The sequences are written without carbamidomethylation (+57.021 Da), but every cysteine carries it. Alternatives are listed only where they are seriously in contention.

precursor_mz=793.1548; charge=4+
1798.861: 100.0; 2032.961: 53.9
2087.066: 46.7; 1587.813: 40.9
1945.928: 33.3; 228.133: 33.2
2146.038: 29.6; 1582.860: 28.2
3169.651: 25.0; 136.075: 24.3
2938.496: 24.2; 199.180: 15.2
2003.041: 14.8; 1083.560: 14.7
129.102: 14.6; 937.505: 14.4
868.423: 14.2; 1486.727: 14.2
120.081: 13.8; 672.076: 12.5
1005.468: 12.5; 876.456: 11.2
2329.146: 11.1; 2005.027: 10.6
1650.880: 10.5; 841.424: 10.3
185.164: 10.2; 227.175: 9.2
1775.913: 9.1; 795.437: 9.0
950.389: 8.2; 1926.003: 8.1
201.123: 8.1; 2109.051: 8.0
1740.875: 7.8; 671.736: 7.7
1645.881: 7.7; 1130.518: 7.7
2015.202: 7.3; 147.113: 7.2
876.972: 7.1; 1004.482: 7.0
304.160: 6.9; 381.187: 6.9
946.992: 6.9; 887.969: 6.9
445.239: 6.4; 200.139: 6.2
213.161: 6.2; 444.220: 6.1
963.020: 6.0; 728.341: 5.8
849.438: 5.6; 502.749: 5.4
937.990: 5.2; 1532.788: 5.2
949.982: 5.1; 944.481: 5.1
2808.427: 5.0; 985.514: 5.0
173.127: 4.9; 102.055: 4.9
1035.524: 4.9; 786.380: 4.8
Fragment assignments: 147.113: y1 +K, 1532.788: y13, 1645.881: y14 +I, 887.969: y15 2+ +E, 937.505: y16 2+ +V, 2003.041: y17 +E, 1083.560: y18 2+ +Y, 2329.146: y19 +Y, 728.341: b7, 841.424: b8 +L, 1004.482: b9 +Y, 502.749: b9 2+, 129.102: y1-H2O, 2938.496: y25-H2O, 102.055: imm E, 136.075: imm Y
Leading candidate: GRWPGSSLYYEVEILSHDNKSQLYTVK (0.90)
Modifications: none
Theoretical neutral mass: 3168.5880 Da
Mass error: +0.7 ppm
Intensity explained: 20%
Cleavages seen: 9 of 26
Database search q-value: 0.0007
Protein: Delta(14)-sterol reductase LBR (Lbr, Q3U9G9)

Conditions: The study covers Homo sapiens and Mus musculus. Sample conditions: method: HCD, Orbitrap MS/MS peak list (MaxQuant). Proteolytic enzyme: trypsin. Processing: isotope clusters collapsed and converted to charge 1; other peaks left as measured.